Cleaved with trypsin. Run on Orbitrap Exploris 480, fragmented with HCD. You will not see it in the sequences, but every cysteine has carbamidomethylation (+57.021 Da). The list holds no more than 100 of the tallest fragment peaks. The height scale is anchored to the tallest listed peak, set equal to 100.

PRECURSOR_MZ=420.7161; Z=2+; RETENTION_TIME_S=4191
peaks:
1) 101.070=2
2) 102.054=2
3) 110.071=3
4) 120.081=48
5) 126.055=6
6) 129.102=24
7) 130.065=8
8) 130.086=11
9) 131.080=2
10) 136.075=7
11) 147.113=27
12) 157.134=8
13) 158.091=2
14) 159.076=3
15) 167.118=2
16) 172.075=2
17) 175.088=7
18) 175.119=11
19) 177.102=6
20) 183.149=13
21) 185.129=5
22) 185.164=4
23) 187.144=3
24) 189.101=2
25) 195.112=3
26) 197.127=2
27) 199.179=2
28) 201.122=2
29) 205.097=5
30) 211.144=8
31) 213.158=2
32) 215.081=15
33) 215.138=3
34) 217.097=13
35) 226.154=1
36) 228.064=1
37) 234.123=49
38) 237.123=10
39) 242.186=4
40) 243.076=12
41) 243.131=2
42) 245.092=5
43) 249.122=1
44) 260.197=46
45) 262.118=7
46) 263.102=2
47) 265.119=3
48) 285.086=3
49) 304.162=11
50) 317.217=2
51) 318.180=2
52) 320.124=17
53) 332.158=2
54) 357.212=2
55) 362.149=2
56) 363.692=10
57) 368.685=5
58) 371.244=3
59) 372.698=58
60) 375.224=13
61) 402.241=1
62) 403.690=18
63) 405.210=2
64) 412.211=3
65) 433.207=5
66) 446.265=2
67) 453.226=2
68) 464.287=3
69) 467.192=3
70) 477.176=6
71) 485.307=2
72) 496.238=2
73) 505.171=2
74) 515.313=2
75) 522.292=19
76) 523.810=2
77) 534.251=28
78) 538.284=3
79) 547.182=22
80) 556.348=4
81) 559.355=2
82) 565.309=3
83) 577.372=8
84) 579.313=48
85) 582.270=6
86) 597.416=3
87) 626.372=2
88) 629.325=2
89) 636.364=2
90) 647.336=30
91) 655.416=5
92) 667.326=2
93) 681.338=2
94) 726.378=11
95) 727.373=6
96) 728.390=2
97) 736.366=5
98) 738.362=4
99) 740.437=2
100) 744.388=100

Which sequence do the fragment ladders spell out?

The uncharged mass of the precursor at m/z 420.7161 (2+) is 839.418 Da.

y ions: C-terminus first, starting mass water plus a proton (19.018):
y1 147.113: +128.095 = K
y2 260.197: +113.084 = L/I
y3 375.224: +115.027 = D
y4 522.292: +147.068 = F
y5 579.313: +57.021 = G
y6 726.378: +147.065 = F
End of the y ladder to MH+: 114.05 = N

Peptide match NFGFDLK; calc. mass 839.418 Da. Caveat: nothing in these steps tells L from I.

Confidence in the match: 99%
Matched peaks: F immonium (120.08), y1-H2O+ (129.10), y1-NH3+ (130.09), y1+ (147.11), a2+ (234.12), y2-H2O+ (242.19), b2-NH3+ (245.09), y2+ (260.20), b2+ (262.12), internal GFD (320.12), y3-H2O+ (357.21), y6++ (363.69), y3+ (375.22), internal GFDL (433.21), internal FGFD (467.19), y4+ (522.29), y5+ (579.31), y6+ (726.38)
Another precursor seems to contribute: TYIFGLK [z=2] - b2+ (265.12), y3+ (317.22), y4+ (464.29), y5+ (577.37), y6+ (740.44)